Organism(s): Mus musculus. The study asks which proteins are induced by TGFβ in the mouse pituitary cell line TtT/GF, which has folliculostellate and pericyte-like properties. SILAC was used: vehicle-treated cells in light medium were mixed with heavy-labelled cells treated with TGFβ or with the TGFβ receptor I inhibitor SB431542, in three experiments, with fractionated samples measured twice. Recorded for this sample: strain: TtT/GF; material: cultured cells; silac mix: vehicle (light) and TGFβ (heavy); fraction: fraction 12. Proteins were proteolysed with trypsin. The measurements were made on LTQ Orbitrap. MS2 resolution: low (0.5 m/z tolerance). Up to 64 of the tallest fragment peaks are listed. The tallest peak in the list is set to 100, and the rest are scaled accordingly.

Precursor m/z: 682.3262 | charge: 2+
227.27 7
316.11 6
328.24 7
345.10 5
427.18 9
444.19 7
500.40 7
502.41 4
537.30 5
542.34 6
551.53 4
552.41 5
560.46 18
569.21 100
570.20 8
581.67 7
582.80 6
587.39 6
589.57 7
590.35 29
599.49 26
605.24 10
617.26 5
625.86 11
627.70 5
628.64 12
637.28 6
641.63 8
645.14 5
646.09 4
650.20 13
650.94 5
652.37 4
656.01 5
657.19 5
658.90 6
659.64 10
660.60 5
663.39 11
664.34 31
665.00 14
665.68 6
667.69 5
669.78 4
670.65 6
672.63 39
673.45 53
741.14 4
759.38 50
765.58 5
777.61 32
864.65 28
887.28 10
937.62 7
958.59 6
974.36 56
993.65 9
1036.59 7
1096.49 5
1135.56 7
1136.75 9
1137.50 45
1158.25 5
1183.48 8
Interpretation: ILYSQC[Carbamidomethyl]GDVM[Oxidation]R[Label:13C(6)]
How sure: 0.99
Precursor error: +0.8 ppm; Share of listed intensity explained: 51%; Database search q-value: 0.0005; Protein: Myosin light polypeptide 6 (Myl6, Q60605); Residues: 27-37; Neutral mass: 1362.638 Da; Order not shown by the fragments: none
What each peak is: 328.24 = y2 +M[Oxidation]R[Label:13C(6)], 427.18 = y3 +V, 542.34 = y4 +D, 599.49 = y5 +G, 759.38 = y6 +C[Carbamidomethyl], 887.28 = y7 +Q, 444.19 = y7++, 974.36 = y8 +S, 1137.50 = y9 +Y, 569.21 = y9++, 625.86 = y10++ +L, 227.27 = b2 +IL, 605.24 = b5 +YSQ, 1036.59 = b9, 1183.48 = b10 +M[Oxidation], 741.14 = y6-H2O, 560.46 = y9-H2O++, 587.39 = b5-H2O, 673.45 = prec-H2O++